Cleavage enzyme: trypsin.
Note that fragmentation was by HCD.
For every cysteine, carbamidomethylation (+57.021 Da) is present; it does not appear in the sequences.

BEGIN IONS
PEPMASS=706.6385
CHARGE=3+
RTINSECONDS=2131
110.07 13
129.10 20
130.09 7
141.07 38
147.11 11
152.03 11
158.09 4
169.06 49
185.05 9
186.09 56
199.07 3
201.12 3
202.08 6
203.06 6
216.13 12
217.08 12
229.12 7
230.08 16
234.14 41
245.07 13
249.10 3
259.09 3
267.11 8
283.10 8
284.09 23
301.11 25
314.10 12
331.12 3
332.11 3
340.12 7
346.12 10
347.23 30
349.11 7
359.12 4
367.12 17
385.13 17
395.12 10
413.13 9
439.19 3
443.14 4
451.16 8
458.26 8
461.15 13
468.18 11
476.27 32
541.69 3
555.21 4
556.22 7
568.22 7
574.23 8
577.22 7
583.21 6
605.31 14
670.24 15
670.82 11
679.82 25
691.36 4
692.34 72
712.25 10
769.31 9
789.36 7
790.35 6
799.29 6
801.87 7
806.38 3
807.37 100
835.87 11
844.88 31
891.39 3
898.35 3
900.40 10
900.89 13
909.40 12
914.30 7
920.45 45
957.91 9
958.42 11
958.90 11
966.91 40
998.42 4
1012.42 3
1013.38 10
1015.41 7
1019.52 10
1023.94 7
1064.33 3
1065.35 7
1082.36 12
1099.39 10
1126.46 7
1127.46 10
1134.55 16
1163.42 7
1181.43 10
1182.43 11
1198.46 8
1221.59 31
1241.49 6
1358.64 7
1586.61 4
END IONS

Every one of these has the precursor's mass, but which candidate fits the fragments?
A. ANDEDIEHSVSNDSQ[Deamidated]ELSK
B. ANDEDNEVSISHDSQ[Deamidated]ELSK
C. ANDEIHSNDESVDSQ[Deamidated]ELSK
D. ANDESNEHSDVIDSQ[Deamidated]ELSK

Option D. Count the b and y ions that match: 13 for A, 13 for B, 13 for C and 21 for D.

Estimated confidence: 0.99
Labelled peaks:
807.37 → y7
692.34 → y6
186.09 → b2
169.06 → b2-NH3
920.45 → y8
234.14 → y2
966.91 → y17++
476.27 → y4
1221.59 → y11
844.88 → y15++
347.23 → y3
679.82 → y12++
301.11 → b3
284.09 → b3-NH3
129.10 → y1-H2O
1134.55 → y10
230.08 → internal ND
605.31 → y5
900.89 → y16-NH3++
110.07 → Imm-H
461.15 → internal DSQ[Deamidated]E
245.07 → internal DE
314.10 → internal DES-H2O
1082.36 → b10-NH3
217.08 → internal ES
216.13 → y2-H2O
909.40 → y16++
958.42 → y17-H2O++ isotope
147.11 → y1
670.82 → y12-H2O++
468.18 → internal SNEH
1182.43 → b11-NH3 isotope
1181.43 → b11-NH3
900.40 → y16-H2O++
346.12 → internal SQ[Deamidated]E
1019.52 → y9
1099.39 → b10
957.91 → y17-H2O++
413.13 → b4-NH3
185.05 → internal SD-H2O
458.26 → y4-H2O
1198.46 → b11
267.11 → internal EH
283.10 → b3-H2O
789.36 → y7-H2O
130.09 → y1-NH3
1358.64 → y12
1015.41 → y18-NH3++
340.12 → internal HSD
229.12 → internal ID
1023.94 → y18++
203.06 → internal SD
790.35 → y7-NH3
202.08 → internal SN
359.12 → internal NDE
158.09 → a2
201.12 → internal LS
541.69 → b10-NH3++
439.19 → internal HSDV
259.09 → internal Q[Deamidated]E
199.07 → internal ES-H2O
249.10 → internal EH-H2O
332.11 → internal DES
331.12 → internal ESN